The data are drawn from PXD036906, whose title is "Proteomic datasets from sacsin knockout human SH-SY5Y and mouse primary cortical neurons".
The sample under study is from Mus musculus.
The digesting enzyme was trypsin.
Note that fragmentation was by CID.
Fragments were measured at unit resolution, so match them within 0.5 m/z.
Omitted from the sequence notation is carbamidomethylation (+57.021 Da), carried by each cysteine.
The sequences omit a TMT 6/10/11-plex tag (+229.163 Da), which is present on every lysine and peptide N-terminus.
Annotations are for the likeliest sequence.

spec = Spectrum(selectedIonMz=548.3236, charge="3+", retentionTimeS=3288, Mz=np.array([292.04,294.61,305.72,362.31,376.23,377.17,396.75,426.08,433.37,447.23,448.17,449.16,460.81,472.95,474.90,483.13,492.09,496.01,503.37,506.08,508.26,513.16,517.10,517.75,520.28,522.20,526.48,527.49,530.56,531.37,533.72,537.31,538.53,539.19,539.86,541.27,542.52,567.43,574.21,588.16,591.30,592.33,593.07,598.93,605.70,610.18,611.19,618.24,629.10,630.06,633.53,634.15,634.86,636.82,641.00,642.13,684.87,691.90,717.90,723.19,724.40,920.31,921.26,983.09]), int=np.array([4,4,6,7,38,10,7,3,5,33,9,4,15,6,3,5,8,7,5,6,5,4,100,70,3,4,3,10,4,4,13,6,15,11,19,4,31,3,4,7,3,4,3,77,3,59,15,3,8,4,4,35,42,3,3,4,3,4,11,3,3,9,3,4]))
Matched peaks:
376.23: y1+ +K
447.23: y2+ +A
610.18: y3+ +Y
723.19: y4+ +I
426.08: y5++ +Q
629.10: b4+
920.31: b6+ +YQ
460.81: b6++
517.10: b7++ +I
598.93: b8++ +Y
634.15: b9++ +A
513.16: b3-NH3+
542.52: p-H2O+++
377.17: y1+ M+1
448.17: y2+ M+1
630.06: b4+ M+1
921.26: b6+ M+1
Best match: TQAVYQIYAK
Confidence in the match: 99%
Also possible: n/a
Modified residues: only the fixed ones; Backbone bonds with an ion: 6 of 9; Protein: Protein C-mannosyl-transferase DPY19L3 (Dpy19l3, Q71B07); Order not fixed by the main ion series: T1-V4